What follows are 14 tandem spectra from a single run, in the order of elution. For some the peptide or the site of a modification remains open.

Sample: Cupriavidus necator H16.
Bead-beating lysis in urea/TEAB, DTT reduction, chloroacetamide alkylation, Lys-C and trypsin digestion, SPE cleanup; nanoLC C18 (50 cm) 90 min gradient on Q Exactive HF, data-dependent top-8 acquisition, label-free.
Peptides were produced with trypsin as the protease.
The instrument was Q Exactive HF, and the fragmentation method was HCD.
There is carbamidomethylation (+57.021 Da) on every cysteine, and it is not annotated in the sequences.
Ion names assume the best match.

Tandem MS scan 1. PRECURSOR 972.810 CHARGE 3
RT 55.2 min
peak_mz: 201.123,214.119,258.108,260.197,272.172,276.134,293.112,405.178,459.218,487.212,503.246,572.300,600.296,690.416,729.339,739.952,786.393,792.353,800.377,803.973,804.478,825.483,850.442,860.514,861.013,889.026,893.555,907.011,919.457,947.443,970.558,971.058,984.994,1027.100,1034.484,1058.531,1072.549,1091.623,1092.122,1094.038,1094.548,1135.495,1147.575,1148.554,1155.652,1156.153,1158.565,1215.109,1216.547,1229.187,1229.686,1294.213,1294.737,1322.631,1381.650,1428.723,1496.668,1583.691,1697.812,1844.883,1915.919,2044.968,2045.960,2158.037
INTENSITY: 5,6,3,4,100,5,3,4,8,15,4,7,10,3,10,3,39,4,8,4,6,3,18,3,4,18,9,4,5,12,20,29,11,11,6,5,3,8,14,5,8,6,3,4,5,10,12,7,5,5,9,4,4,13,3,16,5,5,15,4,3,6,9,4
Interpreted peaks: y2 = 272.172; y14++ = 850.442; y17++ = 984.994; y18++ = 1058.531; y19++ = 1094.038; y20++ = 1158.565; y21++ = 1215.109; b4 = 487.212; b5 = 600.296; b6 = 729.339; b7 = 800.377; b8 = 947.443; b11 = 1216.547; b23++ = 1322.631; a4 = 459.218; a5 = 572.300; y19++ isotope = 1094.548
Putative IDs:
* MFAHIEAFPGDPILSLNEDFQRDPR at M+1 | 0.90
Protein match: Aspartate/tyrosine/aromatic aminotransferase (tyrB2, Q0K2A2)
Residues the ladder does not order: M1-H4, P9-D11, P12-D23, P24-R25

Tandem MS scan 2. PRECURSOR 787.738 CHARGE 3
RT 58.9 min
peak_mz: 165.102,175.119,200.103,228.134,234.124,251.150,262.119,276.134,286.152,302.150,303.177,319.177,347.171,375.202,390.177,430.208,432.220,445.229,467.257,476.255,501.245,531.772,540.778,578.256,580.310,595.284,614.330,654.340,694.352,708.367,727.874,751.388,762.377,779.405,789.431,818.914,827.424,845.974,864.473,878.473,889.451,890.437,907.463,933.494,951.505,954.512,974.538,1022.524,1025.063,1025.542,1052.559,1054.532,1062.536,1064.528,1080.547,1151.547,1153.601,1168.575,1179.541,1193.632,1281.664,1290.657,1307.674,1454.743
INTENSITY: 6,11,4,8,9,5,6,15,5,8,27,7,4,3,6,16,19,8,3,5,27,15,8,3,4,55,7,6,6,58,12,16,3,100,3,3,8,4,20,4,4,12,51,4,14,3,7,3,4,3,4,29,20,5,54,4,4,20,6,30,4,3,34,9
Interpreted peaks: y1 = 175.119; y2 = 303.177; y3 = 432.220; y4 = 595.284; y5 = 708.367; y6 = 779.405; y7 = 907.463; y8 = 1054.532; y9 = 1168.575; y10 = 1281.664; b3 = 302.150; b4 = 430.208; b5 = 501.245; b6 = 614.330; b7 = 751.388; b8 = 864.473; b9 = 951.505; b9++ = 476.255; b10 = 1080.547; b10++ = 540.778; b11 = 1193.632; b12 = 1307.674; b12++ = 654.340; b13 = 1454.743; b13++ = 727.874; b15++ = 827.424; y2-NH3 = 286.152; y4-NH3 = 578.256; y6-NH3 = 762.377; y7-H2O = 889.451; y7-NH3 = 890.437; y7-H2O++ = 445.229; y9-NH3 = 1151.547; b9-H2O = 933.494; b10-H2O = 1062.536; b10-H2O++ = 531.772; b12-NH3 = 1290.657; b15-NH3++ = 818.914; a10 = 1052.559; int QA = 200.103; int IN = 228.134; int NF-CO = 234.124; int IH = 251.150; int NF = 262.119; int FQ = 276.134; int FQA = 347.171; int INF = 375.202; int NFQ = 390.177
Putative IDs:
* [+26.0157]-AGFQAIHLSEINFQALYEQR | 0.65
* other | 0.35

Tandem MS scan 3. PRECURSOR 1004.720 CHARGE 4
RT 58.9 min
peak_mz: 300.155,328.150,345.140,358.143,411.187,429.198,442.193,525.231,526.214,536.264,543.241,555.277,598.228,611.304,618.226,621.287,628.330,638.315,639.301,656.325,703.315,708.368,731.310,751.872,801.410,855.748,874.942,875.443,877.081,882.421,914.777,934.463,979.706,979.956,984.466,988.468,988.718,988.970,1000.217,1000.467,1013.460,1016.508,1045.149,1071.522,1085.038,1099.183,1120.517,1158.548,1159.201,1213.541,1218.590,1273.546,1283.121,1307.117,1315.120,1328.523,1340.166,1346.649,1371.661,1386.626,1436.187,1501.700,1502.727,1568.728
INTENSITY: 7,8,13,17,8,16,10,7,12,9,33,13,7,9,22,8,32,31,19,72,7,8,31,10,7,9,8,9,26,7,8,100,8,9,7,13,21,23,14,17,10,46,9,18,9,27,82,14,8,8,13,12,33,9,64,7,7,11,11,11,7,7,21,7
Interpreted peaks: y6 = 708.368; y8 = 934.463; y9 = 1071.522; y9++ = 536.264; y10 = 1218.590; y11 = 1346.649; y13 = 1502.727; y13++ = 751.872; y14++ = 801.410; y15++ = 874.942; y17++ = 1016.508; y18++ = 1085.038; y19++ = 1158.548; y22++ = 1315.120; y22+++ = 877.081; y23++ = 1371.661; y23+++ = 914.777; y24++ = 1436.187; y25++ = 1501.700; y26+++ = 1045.149; y28+++ = 1120.517; b3 = 300.155; b4 = 429.198; b5 = 543.241; b6 = 656.325; b8 = 882.421; b9 = 1013.460; b11 = 1273.546; b12 = 1386.626; y22-CH4SO++ = 1283.121; b4-H2O = 411.187; b5-H2O = 525.231; b5-NH3 = 526.214; b6-H2O = 638.315; b6-NH3 = 639.301; a6 = 628.330; precursor-CH4SO++++ = 988.468; precursor-NH3++++ = 1000.217; int PTE = 328.150; int TEN = 345.140; int PEM = 358.143; int PTEN = 442.193; int PTENL = 555.277; int PESM[+15.9949]H = 598.228; int PEMME = 618.226; int PEMMEL = 731.310; y15++ isotope = 875.443; precursor-CH4SO++++ isotope = 988.718; precursor-CH4SO++++ 2nd isotope = 988.970; precursor-NH3++++ isotope = 1000.467
Putative IDs:
* TPTENLPEMMELPESM[+15.9949]HPWFVGVQFHPEFTSTPR at M+1 | 0.99
Protein match: CTP synthase (pyrG, Q0KCE5)
Residues the ladder does not order: T1-T3, P7-E8, P13-S15, P18-W19, G22-V23, P27-E28, F29-R34

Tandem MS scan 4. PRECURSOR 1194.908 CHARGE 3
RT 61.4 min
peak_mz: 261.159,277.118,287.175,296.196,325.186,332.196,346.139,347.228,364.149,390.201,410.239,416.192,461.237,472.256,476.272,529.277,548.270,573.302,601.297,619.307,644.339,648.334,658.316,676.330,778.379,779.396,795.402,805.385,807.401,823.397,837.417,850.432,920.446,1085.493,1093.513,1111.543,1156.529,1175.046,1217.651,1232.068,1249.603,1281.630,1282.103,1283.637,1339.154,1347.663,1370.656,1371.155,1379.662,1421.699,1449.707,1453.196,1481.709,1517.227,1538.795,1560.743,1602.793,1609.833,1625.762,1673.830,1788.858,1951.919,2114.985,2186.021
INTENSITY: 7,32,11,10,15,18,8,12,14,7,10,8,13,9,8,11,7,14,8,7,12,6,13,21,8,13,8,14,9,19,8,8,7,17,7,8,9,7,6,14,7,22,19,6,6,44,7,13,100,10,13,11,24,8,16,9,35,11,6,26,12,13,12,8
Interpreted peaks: y3 = 347.228; y4 = 476.272; y7 = 779.396; y7++ = 390.201; y8 = 850.432; y10 = 1111.543; y15 = 1602.793; y16 = 1673.830; y16++ = 837.417; y17 = 1788.858; y18 = 1951.919; y19 = 2114.985; y20 = 2186.021; y20++ = 1093.513; y21++ = 1175.046; y22++ = 1232.068; y25++ = 1379.662; y26++ = 1453.196; y27++ = 1481.709; y28++ = 1517.227; y29++ = 1560.743; b3 = 332.196; b4 = 461.237; b5 = 548.270; b6 = 619.307; b7 = 676.330; b8 = 823.397; b9 = 920.446; y12-CH4SO = 1217.651; y15-CH4SO = 1538.795; y16-CH4SO = 1609.833; y25-CH4SO++ = 1347.663; y25-H2O++ = 1370.656; y25-NH3++ = 1371.155; b6-H2O = 601.297; b7-H2O = 658.316; b8-H2O = 805.385; b14-NH3 = 1449.707; a7 = 648.334; a8 = 795.402; int LF = 261.159; int FE = 277.118; int PVV = 296.196; int FES-H2O = 346.139; int FES = 364.149; int PVVN = 410.239; int PVVNY = 573.302; int PVVNYA = 644.339
Putative IDs:
* ALFESAGFPVVNYAYYDAPSHGLNFAGM[+15.9949]VESLK at M+2 | 0.99
Protein match: Aminotransferase (tyrB1, Q0KCH9)
Residues the ladder does not order: A1-F3, P19-L23, N24-F25, G27-V29, S31-K33

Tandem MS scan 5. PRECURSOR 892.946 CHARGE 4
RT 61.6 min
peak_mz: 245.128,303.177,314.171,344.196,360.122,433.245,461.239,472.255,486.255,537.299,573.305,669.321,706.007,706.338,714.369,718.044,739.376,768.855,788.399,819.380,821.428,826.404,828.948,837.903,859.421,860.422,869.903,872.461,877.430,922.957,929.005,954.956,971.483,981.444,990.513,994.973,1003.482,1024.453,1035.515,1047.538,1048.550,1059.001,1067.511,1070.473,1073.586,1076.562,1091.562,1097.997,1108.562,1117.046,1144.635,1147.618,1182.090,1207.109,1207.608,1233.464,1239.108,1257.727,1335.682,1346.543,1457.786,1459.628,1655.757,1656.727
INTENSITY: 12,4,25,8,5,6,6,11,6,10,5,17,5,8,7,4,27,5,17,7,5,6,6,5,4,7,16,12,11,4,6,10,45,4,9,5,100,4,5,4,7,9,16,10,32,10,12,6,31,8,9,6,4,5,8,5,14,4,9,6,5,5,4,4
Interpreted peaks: y12++ = 768.855; y13++ = 819.380; y14++ = 869.903; y16++ = 954.956; y17++ = 1003.482; y17+++ = 669.321; y18++ = 1067.511; y19++ = 1117.046; y21++ = 1239.108; y21+++ = 826.404; b5 = 486.255; b7 = 714.369; b8 = 877.430; b9 = 990.513; b10 = 1091.562; b12 = 1335.682; y14-CH4SO++ = 837.903; y16-CH4SO++ = 922.957; y17-CH4SO++ = 971.483; y17-NH3++ = 994.973; y18-CH4SO++ = 1035.515; y18-NH3++ = 1059.001; y21-CH4SO++ = 1207.109; b8-H2O = 859.421; int PFV = 344.196; int PFVQ = 472.255; b8-H2O isotope = 860.422; y21-CH4SO++ isotope = 1207.608
Putative IDs:
* LGSEVLDYITPFVQPGITTGEIDRLCHAYM[+15.9949]R at M+1 | 0.90
Protein match: Methionine aminopeptidase (map, Q0KA15)
Residues the ladder does not order: L1-V5, L6-D7, P11-F12, G16-I17, G20-R31

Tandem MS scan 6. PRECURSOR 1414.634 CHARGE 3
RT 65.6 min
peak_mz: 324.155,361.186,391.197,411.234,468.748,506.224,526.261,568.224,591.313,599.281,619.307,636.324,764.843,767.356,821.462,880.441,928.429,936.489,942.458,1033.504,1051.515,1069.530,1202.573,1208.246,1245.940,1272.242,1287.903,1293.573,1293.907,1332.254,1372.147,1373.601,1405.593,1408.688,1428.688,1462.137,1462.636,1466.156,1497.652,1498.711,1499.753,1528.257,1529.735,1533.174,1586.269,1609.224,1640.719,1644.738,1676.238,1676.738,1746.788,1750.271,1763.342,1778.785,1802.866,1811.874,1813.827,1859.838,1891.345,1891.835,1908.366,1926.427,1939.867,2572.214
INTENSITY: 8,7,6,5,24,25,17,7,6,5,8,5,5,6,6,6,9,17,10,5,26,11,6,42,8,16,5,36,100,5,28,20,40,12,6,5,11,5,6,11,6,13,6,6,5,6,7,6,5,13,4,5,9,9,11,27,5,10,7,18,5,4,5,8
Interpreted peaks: y5 = 636.324; y7 = 928.429; y12++ = 764.843; y23++ = 1405.593; y24++ = 1462.137; y25++ = 1497.652; y26++ = 1533.174; y28++ = 1640.719; y29++ = 1676.238; y33++ = 1891.345; y34++ = 1939.867; y34+++ = 1293.573; b3 = 361.186; y23-CH4SO++ = 1373.601; y34+++ isotope = 1293.907; y24++ isotope = 1462.636; y29++ isotope = 1676.738; y33++ isotope = 1891.835
Putative IDs:
* VFNPPEGFASQAAIPSM[+15.9949]EAYQALCDEAERDYEGFWAR at M+3 | 0.85
* other | 0.15
Protein match: Acetyl-coenzyme A synthetase (acsA, P31638)
Residues the ladder does not order: V1-N3, P5-F8, S10-Q11, P15-D25, E26-D30, Y31-E32, G33-R37

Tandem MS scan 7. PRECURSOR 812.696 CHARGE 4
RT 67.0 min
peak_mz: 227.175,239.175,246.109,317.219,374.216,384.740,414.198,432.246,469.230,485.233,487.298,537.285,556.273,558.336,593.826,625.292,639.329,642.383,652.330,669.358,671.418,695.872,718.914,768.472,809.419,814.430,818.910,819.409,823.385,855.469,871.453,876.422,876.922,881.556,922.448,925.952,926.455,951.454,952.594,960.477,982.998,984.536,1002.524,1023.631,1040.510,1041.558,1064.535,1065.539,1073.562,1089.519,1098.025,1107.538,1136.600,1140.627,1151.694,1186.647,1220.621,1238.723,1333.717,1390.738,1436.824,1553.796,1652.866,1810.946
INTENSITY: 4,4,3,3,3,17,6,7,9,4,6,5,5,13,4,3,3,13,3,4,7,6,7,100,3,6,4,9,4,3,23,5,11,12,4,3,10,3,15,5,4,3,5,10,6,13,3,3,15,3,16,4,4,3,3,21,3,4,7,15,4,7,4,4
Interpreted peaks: y3 = 374.216; y4 = 487.298; y5 = 558.336; y6 = 671.418; y7 = 768.472; y7++ = 384.740; y8 = 881.556; y9 = 952.594; y10 = 1023.631; y11 = 1151.694; y12 = 1238.723; y14 = 1436.824; y14++ = 718.914; b2 = 227.175; b8 = 1002.524; b9 = 1073.562; b9++ = 537.285; b10 = 1186.647; b10++ = 593.826; b11 = 1333.717; b12 = 1390.738; b12++ = 695.872; b13 = 1553.796; b14 = 1652.866; b16 = 1810.946; int PTSQ = 414.198; int PTSQA = 485.233; int PTSQAA = 556.273
Putative IDs:
* LIEEDRVFALFGYVGTPTSQAALPLAIQAR at M+1 | 0.99
Protein match: ABC transporter permease (H16_A3293, Q0K6K4)
Residues the ladder does not order: E3-F8, G15-T16, P17-T18, Q28-R30

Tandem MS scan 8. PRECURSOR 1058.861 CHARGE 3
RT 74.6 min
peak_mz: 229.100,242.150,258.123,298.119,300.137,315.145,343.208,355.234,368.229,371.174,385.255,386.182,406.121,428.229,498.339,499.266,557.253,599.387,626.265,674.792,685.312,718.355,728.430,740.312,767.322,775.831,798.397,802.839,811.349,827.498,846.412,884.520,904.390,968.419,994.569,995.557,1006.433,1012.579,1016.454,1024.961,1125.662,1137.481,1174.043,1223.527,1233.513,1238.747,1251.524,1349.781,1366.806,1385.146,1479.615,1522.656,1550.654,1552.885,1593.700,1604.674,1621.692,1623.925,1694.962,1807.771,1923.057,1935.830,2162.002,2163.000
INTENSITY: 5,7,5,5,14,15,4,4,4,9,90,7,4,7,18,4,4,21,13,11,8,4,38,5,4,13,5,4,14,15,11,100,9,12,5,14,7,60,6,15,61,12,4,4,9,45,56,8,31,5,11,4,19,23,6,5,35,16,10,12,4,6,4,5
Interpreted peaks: y3 = 385.255; y4 = 498.339; y5 = 599.387; y6 = 728.430; y7 = 827.498; y8 = 884.520; y9 = 1012.579; y10 = 1125.662; y11 = 1238.747; y12 = 1366.806; y13 = 1552.885; y14 = 1623.925; y15 = 1694.962; y17 = 1923.057; b6 = 718.355; b8 = 846.412; b9 = 1006.433; b10 = 1137.481; b11 = 1251.524; b11++ = 626.265; b12++ = 674.792; b13 = 1479.615; b13++ = 740.312; b14 = 1550.654; b14++ = 775.831; b15 = 1621.692; b15++ = 811.349; b16 = 1807.771; b16++ = 904.390; b17 = 1935.830; b17++ = 968.419; b18++ = 1024.961; b19 = 2162.002; b21++ = 1174.043; y3-NH3 = 368.229; y9-H2O = 994.569; y9-NH3 = 995.557; y12-NH3 = 1349.781; b11-H2O = 1233.513; b14-NH3++ = 767.322; b15-NH3 = 1604.674; b15-NH3++ = 802.839; b18-NH3++ = 1016.454; a11 = 1223.527; a14 = 1522.656; a15 = 1593.700; int PM = 229.100; int QL = 242.150; int AW = 258.123; int PMA = 300.137; int WQ = 315.145; int QLL = 355.234; int PMAA = 371.174; int AWQ = 386.182; int CMN = 406.121; int WQL = 428.229; int AWQL = 499.266; int PMAAW = 557.253; int PMAAWQ = 685.312; b19 isotope = 2163.000
Putative IDs:
* EGLRDFGACMNPMAAWQLLQGVETLPLR at M+1 | 0.99
Protein match: O-Acetylhomoserine sulfhydrylase (metY1, Q0KC18)
Residues the ladder does not order: E1-F6, G7-A8, P26-R28

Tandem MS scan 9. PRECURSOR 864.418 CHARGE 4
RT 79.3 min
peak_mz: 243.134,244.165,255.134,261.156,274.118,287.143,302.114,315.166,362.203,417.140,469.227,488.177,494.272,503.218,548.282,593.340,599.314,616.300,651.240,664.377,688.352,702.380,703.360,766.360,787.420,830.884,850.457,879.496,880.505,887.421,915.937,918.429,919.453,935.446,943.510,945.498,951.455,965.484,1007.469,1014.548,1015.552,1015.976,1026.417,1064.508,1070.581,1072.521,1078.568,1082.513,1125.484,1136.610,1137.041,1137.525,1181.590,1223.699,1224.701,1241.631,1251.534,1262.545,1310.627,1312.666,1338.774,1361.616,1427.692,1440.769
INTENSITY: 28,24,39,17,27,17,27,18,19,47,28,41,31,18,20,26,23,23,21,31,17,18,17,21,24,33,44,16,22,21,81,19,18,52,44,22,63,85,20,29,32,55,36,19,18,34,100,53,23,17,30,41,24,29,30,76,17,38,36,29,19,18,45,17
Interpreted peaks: y2 = 261.156; y3 = 362.203; y4 = 548.282; y8 = 1026.417; y9 = 1125.484; y10 = 1262.545; y11 = 1361.616; y13++ = 766.360; y14++ = 830.884; y15++ = 887.421; y16++ = 915.937; y17++ = 951.455; y18++ = 1015.976; y19++ = 1072.521; y20++ = 1137.041; b3 = 315.166; b9 = 935.446; b10 = 1082.513; b11 = 1181.590; b12 = 1310.627; y17-CH4SO++ = 919.453; y18-NH3++ = 1007.469; b10-H2O = 1064.508
Putative IDs:
* VTNLTDYGAFVEIEAGIEGLVHVSEM[+15.9949]DWTNK at M+1 | 0.99
Protein match: 30S ribosomal protein S1 (rpsA, Q0KDH6)
Residues the ladder does not order: V1-N3, L4-A9, G19-L20, S24-D27, N30-K31

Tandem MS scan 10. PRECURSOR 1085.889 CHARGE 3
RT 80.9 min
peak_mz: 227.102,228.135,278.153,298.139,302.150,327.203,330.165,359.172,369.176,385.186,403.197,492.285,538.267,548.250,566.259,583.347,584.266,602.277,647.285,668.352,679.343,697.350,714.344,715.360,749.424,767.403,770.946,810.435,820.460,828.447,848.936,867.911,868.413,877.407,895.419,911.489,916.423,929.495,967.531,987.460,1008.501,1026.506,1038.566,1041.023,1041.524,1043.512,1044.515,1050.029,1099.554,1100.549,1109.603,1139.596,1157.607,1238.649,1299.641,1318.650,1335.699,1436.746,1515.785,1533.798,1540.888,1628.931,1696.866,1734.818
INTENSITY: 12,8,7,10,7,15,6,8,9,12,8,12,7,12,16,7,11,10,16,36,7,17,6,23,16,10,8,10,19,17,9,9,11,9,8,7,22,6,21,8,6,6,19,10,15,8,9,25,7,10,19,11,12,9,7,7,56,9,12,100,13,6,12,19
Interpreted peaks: y2 = 278.153; y4 = 492.285; y7 = 749.424; y8 = 820.460; y9 = 967.531; y10 = 1038.566; y11 = 1109.603; y12 = 1238.649; y13 = 1335.699; y13++ = 668.352; y14 = 1436.746; y15 = 1533.798; y15++ = 767.403; y16 = 1696.866; y16++ = 848.936; y20++ = 1050.029; b6 = 602.277; b7 = 715.360; b8 = 828.447; b9 = 929.495; b10 = 1044.515; b11 = 1157.607; y15-H2O = 1515.785; y20-H2O++ = 1041.023; y20-NH3++ = 1041.524; b6-H2O = 584.266; b7-H2O = 697.350; b8-H2O = 810.435; b9-H2O = 911.489; b10-H2O = 1026.506; b11-H2O = 1139.596; int PE = 227.102; int PEA = 298.139; int PFG = 302.150; int LTD = 330.165; int PEAA = 369.176; int PFGT = 403.197; int PFGTY = 566.259
Putative IDs:
* GN[+0.9840]QTSLLLTDLPFGTYPTPEAAFASAVTLMK | 0.85
* GNQ[+0.9840]TSLLLTDLPFGTYPTPEAAFASAVTLMK | 0.05
Protein match: 3-methyl-2-oxobutanoate hydroxymethyltransferase (panB, Q0K762)
Residues the ladder does not order: G1-L6, P12-T15, S25-V27, T28-L29, M30-K31

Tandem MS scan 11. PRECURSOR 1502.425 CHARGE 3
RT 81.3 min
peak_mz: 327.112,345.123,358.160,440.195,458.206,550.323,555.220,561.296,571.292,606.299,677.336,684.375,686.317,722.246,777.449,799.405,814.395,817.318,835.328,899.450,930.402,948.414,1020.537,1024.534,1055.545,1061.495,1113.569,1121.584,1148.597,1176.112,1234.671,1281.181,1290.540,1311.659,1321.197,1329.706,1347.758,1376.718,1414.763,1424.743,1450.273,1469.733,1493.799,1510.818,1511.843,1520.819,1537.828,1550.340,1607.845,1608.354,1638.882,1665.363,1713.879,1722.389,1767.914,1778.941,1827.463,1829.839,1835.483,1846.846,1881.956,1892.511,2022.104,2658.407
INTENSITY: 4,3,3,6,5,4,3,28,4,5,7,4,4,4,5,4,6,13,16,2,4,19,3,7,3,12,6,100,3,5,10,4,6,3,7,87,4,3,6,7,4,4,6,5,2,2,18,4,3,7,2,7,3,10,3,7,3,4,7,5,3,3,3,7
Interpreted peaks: y5 = 606.299; y6 = 677.336; y7 = 814.395; y9 = 1024.534; y10 = 1121.584; y10++ = 561.296; y11 = 1234.671; y12 = 1347.758; y13 = 1510.818; y14 = 1638.882; y15 = 1767.914; y16 = 1881.956; y20++ = 1176.112; y22++ = 1281.181; y23 = 2658.407; y23++ = 1329.706; y25++ = 1414.763; y26++ = 1450.273; y27++ = 1493.799; y28++ = 1550.340; y29++ = 1607.845; y30++ = 1665.363; y31++ = 1722.389; y32++ = 1778.941; y33++ = 1835.483; b6 = 722.246; b7 = 835.328; b8 = 948.414; b9 = 1061.495; b17 = 1846.846; y23-NH3++ = 1321.197; y31-NH3++ = 1713.879; b7-H2O = 817.318; b8-H2O = 930.402; b17-NH3 = 1829.839; int PCS-H2O = 327.112; int PCS = 345.123; int PCSI = 458.206; int PPILE = 550.323; int PCSIL = 571.292; int PCSILL = 684.375; y29++ isotope = 1608.354
Putative IDs:
* DFDPCSILLNN[+0.9840]DLSAGIPPILENINEQYLLPPLHAGWSTR at M+1 | 0.85
* DFDPCSILLN[+0.9840]NDLSAGIPPILENINEQYLLPPLHAGWSTR at M+1 | 0.05
Protein match: Gamma-glutamate-cysteine ligase (gshA, Q0KEU8)
Residues the ladder does not order: D1-S6, G16-I17, P19-I20, L21-I24, P32-L33, G36-R40

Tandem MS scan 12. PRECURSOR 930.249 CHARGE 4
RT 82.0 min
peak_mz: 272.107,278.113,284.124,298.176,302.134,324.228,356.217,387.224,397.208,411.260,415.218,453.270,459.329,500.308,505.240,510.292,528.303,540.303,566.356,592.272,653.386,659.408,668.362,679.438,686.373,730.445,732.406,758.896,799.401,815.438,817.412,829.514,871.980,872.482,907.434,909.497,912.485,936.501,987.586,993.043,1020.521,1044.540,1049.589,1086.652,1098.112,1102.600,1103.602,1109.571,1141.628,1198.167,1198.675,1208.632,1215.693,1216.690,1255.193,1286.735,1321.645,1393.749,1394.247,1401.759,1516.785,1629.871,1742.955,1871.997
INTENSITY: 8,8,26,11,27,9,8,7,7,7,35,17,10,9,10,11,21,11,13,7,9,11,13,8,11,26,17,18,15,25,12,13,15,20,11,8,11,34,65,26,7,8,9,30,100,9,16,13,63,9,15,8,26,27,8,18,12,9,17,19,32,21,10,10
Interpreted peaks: y4 = 459.329; y6 = 659.408; y7 = 730.445; y8 = 829.514; y10 = 987.586; y11 = 1086.652; y12 = 1215.693; y13 = 1286.735; y14 = 1401.759; y15 = 1516.785; y15++ = 758.896; y16 = 1629.871; y16++ = 815.438; y17 = 1742.955; y17++ = 871.980; y18 = 1871.997; y18++ = 936.501; y19++ = 993.043; y20++ = 1049.589; y21++ = 1098.112; y21+++ = 732.406; y22++ = 1141.628; y23++ = 1198.167; y24++ = 1255.193; y27++ = 1393.749; b3 = 302.134; b4 = 415.218; b5 = 528.303; b7 = 686.373; b8 = 817.412; b11 = 1044.540; b13 = 1321.645; y12-NH3 = 1198.675; b3-H2O = 284.124; b4-H2O = 397.208; b5-H2O = 510.292; b7-H2O = 668.362; b8-H2O = 799.401; b9-H2O = 912.485; a4 = 387.224; a5 = 500.308; int YN = 278.113; int ISP = 298.176; int PLI = 324.228; int ELL = 356.217; int ISPL = 411.260; int PLIE = 453.270; int PLIEL = 566.356; int PLIELL = 679.438; y17++ isotope = 872.482; y12 isotope = 1216.690; y27++ isotope = 1394.247
Putative IDs:
* ATELLGTMLGGYNISPLIELLDDAEVGTVAAEALKK at M+2 | 0.99
Protein match: Aconitate hydratase B (acnB, Q0K3Q9)
Residues the ladder does not order: A1-E3, G6-T7, G27-T28, A31-E32, A33-K36

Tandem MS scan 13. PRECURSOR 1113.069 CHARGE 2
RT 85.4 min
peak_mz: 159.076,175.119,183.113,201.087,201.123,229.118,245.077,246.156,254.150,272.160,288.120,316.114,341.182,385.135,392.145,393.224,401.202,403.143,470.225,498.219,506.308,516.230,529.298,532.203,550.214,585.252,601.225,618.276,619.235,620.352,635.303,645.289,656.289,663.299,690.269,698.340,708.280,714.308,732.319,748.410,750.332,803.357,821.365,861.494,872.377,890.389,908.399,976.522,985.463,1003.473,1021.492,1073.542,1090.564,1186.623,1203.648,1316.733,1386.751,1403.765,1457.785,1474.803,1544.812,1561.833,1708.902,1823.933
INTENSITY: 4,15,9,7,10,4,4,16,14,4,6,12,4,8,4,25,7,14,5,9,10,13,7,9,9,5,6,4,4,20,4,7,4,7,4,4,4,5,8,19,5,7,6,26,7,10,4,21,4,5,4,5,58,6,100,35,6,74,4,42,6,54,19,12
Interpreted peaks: y1 = 175.119; y2 = 246.156; y3 = 393.224; y4 = 506.308; y5 = 620.352; y6 = 748.410; y7 = 861.494; y8 = 976.522; y9 = 1090.564; y10 = 1203.648; y11 = 1316.733; y12 = 1403.765; y13 = 1474.803; y14 = 1561.833; y15 = 1708.902; y16 = 1823.933; b2 = 201.123; b3 = 272.160; b4 = 401.202; b5 = 516.230; b6 = 663.299; b7 = 750.332; b8 = 821.365; b9 = 908.399; b10 = 1021.492; y9-NH3 = 1073.542; y10-NH3 = 1186.623; y13-NH3 = 1457.785; y14-NH3 = 1544.812; b2-H2O = 183.113; b3-H2O = 254.150; b5-H2O = 498.219; b6-H2O = 645.289; b7-H2O = 732.319; b8-H2O = 803.357; b9-H2O = 890.389; b10-H2O = 1003.473; a6 = 635.303; int SA = 159.076; int AE = 201.087; int DL = 229.118; int ED = 245.077; int SAE = 288.120; int AED = 316.114; int EDF = 392.145; int SAED = 403.143
Putative IDs:
* LSAEDFSASILNDLQNLFAR at M+1 | 0.99
Protein match: Beta protein (H16_A0011, Q0KFQ8)
Residues the ladder does not order: L1-S2

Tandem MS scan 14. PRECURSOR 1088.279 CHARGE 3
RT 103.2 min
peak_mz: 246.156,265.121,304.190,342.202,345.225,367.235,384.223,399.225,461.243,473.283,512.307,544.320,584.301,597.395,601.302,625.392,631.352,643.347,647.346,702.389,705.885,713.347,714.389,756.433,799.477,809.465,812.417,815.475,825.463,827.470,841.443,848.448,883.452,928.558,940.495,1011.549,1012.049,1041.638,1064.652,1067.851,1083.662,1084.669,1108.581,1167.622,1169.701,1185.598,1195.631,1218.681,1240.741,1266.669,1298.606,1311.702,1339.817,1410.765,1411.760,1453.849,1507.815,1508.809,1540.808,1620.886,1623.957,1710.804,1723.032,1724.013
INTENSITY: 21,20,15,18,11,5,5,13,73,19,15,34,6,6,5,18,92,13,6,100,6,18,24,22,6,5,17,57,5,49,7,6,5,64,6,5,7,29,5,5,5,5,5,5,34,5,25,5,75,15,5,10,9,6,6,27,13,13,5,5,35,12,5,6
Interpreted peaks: y2 = 246.156; y3 = 345.225; y4 = 473.283; y5 = 544.320; y6 = 631.352; y7 = 702.389; y8 = 815.475; y9 = 928.558; y10 = 1041.638; y11 = 1169.701; y12 = 1240.741; y13 = 1339.817; y14 = 1453.849; y16 = 1623.957; y17 = 1723.032; b3 = 342.202; b5 = 512.307; b6 = 625.392; b7 = 756.433; b8 = 827.470; b14 = 1311.702; b15 = 1410.765; b8-H2O = 809.465; a6 = 597.395; a8 = 799.477; int VGLN = 384.223; int LDLG = 399.225; b15 isotope = 1411.760
Putative IDs:
* LLDLGLMAPAASSAVEVGLNVAQLLLASAQVAR at M+1 | 0.99
Protein match: DUF2134 domain-containing protein (H16_B0192, Q0K4T1)
Residues the ladder does not order: L1-D3, L4-G5, P9-A14, G18-L19, A32-R33